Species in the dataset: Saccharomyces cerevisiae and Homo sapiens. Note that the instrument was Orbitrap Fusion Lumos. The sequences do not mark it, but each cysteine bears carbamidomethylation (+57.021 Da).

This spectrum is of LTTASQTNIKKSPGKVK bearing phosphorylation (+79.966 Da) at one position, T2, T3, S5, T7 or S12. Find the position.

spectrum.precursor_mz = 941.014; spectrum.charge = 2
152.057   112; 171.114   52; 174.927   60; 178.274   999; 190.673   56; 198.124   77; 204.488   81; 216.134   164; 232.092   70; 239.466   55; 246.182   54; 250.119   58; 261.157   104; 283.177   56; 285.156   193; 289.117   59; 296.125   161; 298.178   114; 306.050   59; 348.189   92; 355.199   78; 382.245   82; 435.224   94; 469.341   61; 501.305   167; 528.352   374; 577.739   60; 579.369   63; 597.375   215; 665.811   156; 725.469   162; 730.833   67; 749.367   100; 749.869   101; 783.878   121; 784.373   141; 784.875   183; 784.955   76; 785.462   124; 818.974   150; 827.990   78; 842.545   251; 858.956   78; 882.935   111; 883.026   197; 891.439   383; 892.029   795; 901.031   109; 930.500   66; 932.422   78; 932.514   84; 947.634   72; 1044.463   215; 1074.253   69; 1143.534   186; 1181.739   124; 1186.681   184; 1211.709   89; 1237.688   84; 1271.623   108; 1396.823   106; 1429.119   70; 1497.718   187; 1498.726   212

Modification site S12, peptide LTTASQTNIKKS[Phospho]PGKVK. Fits S12, not T7: b(9)+ at 930.500 and b(11)+ at 1186.681. S12 accounts for b(9)+ at 930.500 and b(11)+ at 1186.681, which S5 cannot do. With the modification on S12 there is a fit to b(9)+ at 930.500 and b(11)+ at 1186.681; with it on T3 there is not.

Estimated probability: 99%
Annotated peaks: y(2)+ = 246.182, y(5)+ = 528.352, b(9)+ = 930.500, b(11)+ = 1186.681, y(6)-H3PO4+ = 597.375, y(7)-H3PO4+ = 725.469, y(11)-H3PO4+ = 1181.739, y(13)-H3PO4+ = 1396.823, y(15)-H3PO4++ = 784.955, b(3)-H2O+ = 298.178, b(16)-H3PO4++ = 818.974, b(16)-H2O++ = 858.956, p-H3PO4++ = 892.029, p-NH3++ = 932.514, PGK internal = 283.177, PGKV internal = 382.245, y(15)-H3PO4++ iso1 = 785.462